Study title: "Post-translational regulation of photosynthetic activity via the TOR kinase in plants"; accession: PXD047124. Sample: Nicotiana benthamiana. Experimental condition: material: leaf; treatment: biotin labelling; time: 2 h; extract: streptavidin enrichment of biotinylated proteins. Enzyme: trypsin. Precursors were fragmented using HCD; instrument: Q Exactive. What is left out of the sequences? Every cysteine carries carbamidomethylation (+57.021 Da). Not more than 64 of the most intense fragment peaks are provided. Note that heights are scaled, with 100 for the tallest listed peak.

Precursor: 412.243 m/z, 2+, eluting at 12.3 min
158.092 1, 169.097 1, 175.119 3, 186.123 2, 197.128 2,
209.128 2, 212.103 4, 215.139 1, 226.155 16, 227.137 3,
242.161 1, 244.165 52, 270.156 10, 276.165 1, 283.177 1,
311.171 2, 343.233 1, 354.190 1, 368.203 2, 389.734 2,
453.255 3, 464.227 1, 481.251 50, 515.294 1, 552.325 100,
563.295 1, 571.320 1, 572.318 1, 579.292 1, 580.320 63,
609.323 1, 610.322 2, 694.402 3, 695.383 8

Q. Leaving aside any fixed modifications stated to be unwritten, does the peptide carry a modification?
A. Yes, the peptide bears acetylation on the N-terminus.

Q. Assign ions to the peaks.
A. y2 = 244.165; y3 = 343.233; b2 = 270.156; b4 = 481.251; b5 = 580.320; y2-H2O = 226.155; y2-NH3 = 227.137; b4-NH3 = 464.227; b5-NH3 = 563.295; a2 = 242.161; a4 = 453.255; a5 = 552.325; internal-VP = 197.128; internal-PN = 212.103; internal-PNV = 311.171; internal-RPN = 368.203

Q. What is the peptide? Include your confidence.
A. [Acetyl]-ARPNVPK (95%)

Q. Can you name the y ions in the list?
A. y2 and y3.

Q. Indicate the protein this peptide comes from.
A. RPM1-interacting protein 4-like isoform X1 (LOC104217282, A0A1U7VCK9, Nicotiana sylvestris), residues 2 to 8 (other genes whose proteins hold it: 3).

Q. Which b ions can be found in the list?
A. b2, b4 and b5.

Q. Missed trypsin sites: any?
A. Missed sites: 0.